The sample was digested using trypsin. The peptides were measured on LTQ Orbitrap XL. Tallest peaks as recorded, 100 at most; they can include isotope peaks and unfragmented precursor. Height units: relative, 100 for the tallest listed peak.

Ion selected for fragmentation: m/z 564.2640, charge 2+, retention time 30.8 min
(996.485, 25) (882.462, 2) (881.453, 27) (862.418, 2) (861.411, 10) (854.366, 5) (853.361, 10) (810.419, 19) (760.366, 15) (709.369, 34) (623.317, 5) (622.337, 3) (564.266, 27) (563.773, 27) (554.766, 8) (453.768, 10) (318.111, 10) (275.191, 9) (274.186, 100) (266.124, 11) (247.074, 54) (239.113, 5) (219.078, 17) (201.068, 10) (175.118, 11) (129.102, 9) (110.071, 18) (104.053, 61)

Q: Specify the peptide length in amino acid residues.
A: Residue count: 11.

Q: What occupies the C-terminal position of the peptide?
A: That is lysine (K).

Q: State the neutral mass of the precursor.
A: 1126.513 Da, found by subtracting 1.00728 from the m/z and multiplying the difference by 2.

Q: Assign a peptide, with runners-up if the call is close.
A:
1) MDATSTTTTAK (prob. 99%)

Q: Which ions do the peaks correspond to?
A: M immonium (104.05); y1-H2O (129.10); a2 (219.08); b2 (247.07); b3 (318.11); prec²⁺ (564.27); y6 (622.34); y7 (709.37); y8 (810.42); y9 (881.45); y9 13C (882.46); y10 (996.49)

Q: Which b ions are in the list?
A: b2 and b3.

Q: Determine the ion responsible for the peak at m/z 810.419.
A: Assignment for m/z 810.419: y8, i.e. the last 8 residues (TSTTTTAK), charge 1+.

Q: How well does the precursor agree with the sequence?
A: That is an error of -3.7 ppm, since the calculated m/z is 564.2661.

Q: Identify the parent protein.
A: Gamma-aminobutyrate permease (gabP-II, Q88JV4), residues 1 to 11.